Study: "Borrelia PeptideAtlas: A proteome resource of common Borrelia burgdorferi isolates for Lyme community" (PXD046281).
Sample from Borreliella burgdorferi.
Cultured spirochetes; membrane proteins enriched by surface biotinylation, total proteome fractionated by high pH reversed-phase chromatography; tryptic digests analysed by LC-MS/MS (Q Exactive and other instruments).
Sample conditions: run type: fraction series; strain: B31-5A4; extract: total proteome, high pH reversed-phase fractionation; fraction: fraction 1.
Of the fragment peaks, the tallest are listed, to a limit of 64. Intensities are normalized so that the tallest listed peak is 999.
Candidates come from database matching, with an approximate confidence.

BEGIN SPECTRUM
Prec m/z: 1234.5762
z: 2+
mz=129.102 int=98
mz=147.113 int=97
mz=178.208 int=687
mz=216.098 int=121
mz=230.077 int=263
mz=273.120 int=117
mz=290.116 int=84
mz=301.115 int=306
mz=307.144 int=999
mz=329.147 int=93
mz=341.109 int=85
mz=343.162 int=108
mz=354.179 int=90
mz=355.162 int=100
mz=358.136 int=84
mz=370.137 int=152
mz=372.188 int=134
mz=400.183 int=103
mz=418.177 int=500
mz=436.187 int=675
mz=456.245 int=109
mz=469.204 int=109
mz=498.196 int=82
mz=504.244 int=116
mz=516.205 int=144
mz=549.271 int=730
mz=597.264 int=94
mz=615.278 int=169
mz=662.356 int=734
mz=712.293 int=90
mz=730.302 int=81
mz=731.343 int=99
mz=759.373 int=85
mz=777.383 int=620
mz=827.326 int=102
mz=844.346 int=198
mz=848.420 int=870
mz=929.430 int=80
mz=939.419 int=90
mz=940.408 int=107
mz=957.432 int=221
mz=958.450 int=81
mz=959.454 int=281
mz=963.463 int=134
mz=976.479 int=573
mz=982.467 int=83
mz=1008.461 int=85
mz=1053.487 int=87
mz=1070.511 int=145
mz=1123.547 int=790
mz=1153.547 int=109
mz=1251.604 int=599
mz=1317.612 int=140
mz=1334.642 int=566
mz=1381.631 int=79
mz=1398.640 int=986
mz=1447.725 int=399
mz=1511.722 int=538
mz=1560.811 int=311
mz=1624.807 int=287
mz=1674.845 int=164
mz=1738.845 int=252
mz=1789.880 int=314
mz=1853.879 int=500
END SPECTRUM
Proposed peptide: VDGGASQN[+0.9840]NLLM[+15.9949]QFQADLLEC[+57.0215]K (prob. 95%)
Formula: C103H166N28O38S2; Theoretical neutral mass: 2467.1359 Da; Error: +0.8 ppm; Share of listed intensity explained: 88%; Observed mass: 2467.138 Da
What each peak is: y1-18 at 129.102, y1 at 147.113, SQ internal at 216.098, N[+0.9840]N internal at 230.077, GGAS internal at 273.120, y2-17 at 290.116, DGGA internal at 301.115, y2 at 307.144, b4 at 329.147, N[+0.9840]NL internal at 343.162, QN[+0.9840]N internal at 358.136, a5 at 372.188, b5 at 400.183, y3-18 at 418.177, y3 at 436.187, N[+0.9840]NLL internal at 456.245, b6-18 at 469.204, y4 at 549.271, b7-18 at 597.264, b7 at 615.278, y5 at 662.356, b8-18 at 712.293, b8 at 730.302, y6-18 at 759.373, y6 at 777.383, b9 at 844.346, y7 at 848.420, a10 at 929.430, b10-18 at 939.419, b10-17 at 940.408, b10 at 957.432, b10 iso1 at 958.450, y8-17 at 959.454, y8 at 976.479, y16-18(2+) at 982.467, b11-17 at 1053.487, b11 at 1070.511, y9 at 1123.547, b12-64 at 1153.547, y10 at 1251.604, y11-64 at 1334.642, y11 at 1398.640, y12-64 at 1447.725, y12 at 1511.722, y13-64 at 1560.811, y13 at 1624.807, y14-64 at 1674.845, y14 at 1738.845, y15-64 at 1789.880, y15 at 1853.879